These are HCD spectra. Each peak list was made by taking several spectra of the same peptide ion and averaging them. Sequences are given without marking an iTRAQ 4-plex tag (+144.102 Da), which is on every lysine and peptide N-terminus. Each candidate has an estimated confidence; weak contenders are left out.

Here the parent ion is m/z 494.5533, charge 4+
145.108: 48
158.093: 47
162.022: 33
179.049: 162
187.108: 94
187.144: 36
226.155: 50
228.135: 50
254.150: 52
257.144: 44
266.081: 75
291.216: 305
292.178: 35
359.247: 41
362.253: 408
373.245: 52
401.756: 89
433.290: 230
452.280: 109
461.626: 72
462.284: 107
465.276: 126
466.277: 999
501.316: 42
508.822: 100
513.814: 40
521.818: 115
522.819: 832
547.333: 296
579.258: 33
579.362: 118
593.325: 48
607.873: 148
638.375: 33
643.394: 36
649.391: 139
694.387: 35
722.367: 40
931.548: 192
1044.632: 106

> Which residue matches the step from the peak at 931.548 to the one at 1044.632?
Taking the difference yields 113.084, in agreement with leucine or isoleucine (L/I), residue mass 113.084.

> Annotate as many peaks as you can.
466.277 b6++
522.819 b7++
362.253 y2
291.216 y1
547.333 y4
433.290 y3
931.548 b6
607.873 b9++
649.391 b10-H2O++
579.362 b8++
1044.632 b7
401.756 b5++
373.245 b4++
228.135 LN internal
145.108 cleaved tag
513.814 b7-H2O++
643.394 y5-NH3

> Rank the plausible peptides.
* KQSLGELIGTLNAAK, 99%

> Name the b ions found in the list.
b4, b5, b6, b7, b8 and b9.

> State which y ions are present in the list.
y1, y2, y3 and y4.

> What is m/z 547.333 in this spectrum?
The signal at m/z 547.333 is annotated y4: the last 4 residues (NAAK), charge 1+.